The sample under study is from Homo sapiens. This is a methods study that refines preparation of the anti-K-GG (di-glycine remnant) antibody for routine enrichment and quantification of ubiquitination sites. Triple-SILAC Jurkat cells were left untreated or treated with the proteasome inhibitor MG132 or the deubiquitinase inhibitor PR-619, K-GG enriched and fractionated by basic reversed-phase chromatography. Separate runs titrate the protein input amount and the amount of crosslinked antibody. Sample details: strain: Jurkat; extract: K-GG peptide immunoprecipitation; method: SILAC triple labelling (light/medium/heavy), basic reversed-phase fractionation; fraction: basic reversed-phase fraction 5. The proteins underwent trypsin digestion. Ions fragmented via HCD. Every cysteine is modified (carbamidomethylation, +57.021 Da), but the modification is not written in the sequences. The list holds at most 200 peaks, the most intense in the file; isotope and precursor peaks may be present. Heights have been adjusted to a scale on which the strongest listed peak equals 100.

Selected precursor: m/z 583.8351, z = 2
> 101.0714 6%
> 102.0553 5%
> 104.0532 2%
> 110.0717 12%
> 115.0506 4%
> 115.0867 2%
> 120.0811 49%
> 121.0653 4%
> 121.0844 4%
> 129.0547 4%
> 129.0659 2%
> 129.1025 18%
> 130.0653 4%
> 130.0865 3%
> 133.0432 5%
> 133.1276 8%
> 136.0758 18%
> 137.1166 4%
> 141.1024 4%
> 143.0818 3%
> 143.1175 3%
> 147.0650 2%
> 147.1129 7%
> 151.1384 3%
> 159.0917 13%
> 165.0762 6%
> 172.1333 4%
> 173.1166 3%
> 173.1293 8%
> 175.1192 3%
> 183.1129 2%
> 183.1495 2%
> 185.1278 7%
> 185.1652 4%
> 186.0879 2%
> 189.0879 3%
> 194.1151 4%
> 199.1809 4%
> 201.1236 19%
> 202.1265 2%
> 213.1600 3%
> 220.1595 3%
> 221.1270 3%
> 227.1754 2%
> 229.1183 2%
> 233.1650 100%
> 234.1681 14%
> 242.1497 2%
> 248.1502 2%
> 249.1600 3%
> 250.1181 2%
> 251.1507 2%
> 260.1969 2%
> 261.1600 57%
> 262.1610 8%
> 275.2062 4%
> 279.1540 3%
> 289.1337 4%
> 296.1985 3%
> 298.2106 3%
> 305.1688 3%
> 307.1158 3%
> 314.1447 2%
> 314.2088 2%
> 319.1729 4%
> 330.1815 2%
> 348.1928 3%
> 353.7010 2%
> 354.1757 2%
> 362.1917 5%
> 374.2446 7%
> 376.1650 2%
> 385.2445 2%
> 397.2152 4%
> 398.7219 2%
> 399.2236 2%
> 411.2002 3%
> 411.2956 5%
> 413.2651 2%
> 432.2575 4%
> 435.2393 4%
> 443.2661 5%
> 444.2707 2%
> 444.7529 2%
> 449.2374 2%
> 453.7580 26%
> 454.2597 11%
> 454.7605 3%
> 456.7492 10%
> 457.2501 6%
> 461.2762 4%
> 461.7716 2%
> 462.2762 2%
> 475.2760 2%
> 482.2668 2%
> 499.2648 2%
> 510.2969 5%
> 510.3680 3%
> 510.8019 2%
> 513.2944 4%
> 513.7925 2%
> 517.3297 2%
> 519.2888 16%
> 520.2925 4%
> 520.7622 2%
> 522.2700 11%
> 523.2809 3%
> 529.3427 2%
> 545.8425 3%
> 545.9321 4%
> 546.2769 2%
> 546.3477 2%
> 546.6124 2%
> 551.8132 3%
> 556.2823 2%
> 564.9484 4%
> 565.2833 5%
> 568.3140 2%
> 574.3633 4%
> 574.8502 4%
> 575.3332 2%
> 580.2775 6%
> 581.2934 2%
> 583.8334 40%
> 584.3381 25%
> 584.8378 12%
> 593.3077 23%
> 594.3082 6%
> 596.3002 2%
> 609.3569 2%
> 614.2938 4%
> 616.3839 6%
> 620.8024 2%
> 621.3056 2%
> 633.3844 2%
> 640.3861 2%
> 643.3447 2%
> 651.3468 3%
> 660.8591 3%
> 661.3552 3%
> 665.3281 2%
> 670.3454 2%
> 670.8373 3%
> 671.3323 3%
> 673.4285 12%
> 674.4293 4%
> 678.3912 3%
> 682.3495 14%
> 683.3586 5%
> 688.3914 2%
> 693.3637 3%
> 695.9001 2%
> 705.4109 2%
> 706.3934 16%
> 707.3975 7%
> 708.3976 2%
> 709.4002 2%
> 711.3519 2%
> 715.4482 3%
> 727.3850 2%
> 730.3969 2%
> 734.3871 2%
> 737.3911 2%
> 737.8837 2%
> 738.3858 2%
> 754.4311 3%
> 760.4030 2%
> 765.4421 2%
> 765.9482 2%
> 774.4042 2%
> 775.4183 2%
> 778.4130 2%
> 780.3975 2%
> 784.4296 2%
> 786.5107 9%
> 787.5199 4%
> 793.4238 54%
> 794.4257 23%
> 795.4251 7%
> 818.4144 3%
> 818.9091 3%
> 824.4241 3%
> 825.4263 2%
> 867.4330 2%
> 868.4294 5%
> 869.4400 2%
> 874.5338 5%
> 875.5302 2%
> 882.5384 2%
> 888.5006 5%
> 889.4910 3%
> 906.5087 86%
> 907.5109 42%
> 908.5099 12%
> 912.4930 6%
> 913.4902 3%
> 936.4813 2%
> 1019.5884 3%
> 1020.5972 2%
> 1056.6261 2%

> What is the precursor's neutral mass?
1165.656 Da [(m/z − 1.00728) × 2].

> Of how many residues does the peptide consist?
10 amino acid residues.

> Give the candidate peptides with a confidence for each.
FILSLASCKK
Confidence in the match: firm, 99%

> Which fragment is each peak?
120.08 = imm F | 121.08 = imm F isotope | 129.10 = y1-H2O | 130.09 = y1-NH3 | 133.04 = imm C(cam) | 147.11 = y1 | 173.13 = internal LS-CO | 183.11 = internal LS-H2O | 185.13 = internal LA | 199.18 = internal IL-CO | 201.12 = internal LS | 202.13 = internal LS isotope | 227.18 = internal IL | 233.17 = a2 | 234.17 = a2 isotope | 261.16 = b2 | 262.16 = b2 isotope | 275.21 = y2 | 289.13 = internal CK | 296.20 = internal ILS-H2O | 314.21 = internal ILS | 353.70 = y6^2+ | 374.24 = b3 | 376.17 = internal SCK | 385.24 = internal LSLA | 397.22 = y7^2+ | 435.24 = y3 | 443.27 = b4-H2O | 444.27 = b4-H2O isotope | 444.75 = y8-H2O^2+ | 453.76 = y8^2+ | 454.26 = y8^2+ isotope | 454.76 = y8^2+ 2nd isotope | 461.28 = b4 | 462.28 = b4 isotope | 510.30 = y9^2+ | 510.80 = y9^2+ isotope | 522.27 = y4 | 574.36 = b5 | 583.83 = precursor^2+ | 584.34 = precursor^2+ isotope | 584.84 = precursor^2+ 2nd isotope | 593.31 = y5 | 594.31 = y5 isotope | 706.39 = y6 | 707.40 = y6 isotope | 708.40 = y6 2nd isotope | 709.40 = y6 3rd isotope | 775.42 = y7-H2O | 793.42 = y7 | 794.43 = y7 isotope | 795.43 = y7 2nd isotope | 888.50 = y8-H2O | 906.51 = y8 | 907.51 = y8 isotope | 908.51 = y8 2nd isotope | 1019.59 = y9 | 1020.60 = y9 isotope